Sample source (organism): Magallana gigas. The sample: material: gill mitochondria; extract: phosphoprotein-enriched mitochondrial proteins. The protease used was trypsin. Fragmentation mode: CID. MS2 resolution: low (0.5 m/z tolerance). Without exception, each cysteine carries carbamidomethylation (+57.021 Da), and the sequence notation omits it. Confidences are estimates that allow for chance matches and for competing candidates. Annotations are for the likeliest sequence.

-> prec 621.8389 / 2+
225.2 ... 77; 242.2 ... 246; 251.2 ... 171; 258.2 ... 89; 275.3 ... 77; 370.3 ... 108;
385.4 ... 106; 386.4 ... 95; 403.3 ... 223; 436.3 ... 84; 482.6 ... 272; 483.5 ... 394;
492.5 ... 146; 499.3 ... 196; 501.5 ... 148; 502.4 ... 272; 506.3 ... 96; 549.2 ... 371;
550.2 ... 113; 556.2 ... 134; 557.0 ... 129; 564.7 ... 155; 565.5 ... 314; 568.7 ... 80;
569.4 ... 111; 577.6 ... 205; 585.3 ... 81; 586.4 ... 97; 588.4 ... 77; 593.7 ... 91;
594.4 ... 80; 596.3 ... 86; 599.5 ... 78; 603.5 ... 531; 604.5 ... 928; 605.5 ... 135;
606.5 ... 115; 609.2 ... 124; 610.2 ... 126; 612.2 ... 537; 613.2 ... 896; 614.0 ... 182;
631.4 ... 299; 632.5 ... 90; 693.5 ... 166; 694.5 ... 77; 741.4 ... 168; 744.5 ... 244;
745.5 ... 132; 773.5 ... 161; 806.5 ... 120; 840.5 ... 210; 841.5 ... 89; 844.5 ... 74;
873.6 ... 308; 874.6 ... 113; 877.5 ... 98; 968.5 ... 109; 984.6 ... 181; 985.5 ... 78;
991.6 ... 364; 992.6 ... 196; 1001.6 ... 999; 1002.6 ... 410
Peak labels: 225.2 b2-NH3, 242.2 b2, 258.2 y2-NH3, 275.3 y2, 370.3 b3, 385.4 y3-H2O, 403.3 y3, 499.3 b4, 501.5 y8++, 502.4 y4, 565.5 y9++, 613.2 parent-H2O++, 631.4 y5, 632.5 y5 isotope, 741.4 b6, 744.5 y6, 745.5 y6 isotope, 840.5 b7, 841.5 b7 isotope, 873.6 y7, 874.6 y7 isotope, 968.5 b8, 984.6 y8-NH3, 985.5 y8-NH3 isotope, 1001.6 y8, 1002.6 y8 isotope
Call: IQQELEVQQK, 0.99
Elemental formula: C53H91N15O19; Theoretical neutral mass: 1241.6616 Da; Mass error: +1.4 ppm; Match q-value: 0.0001; Order not shown by the fragments: Q9-K10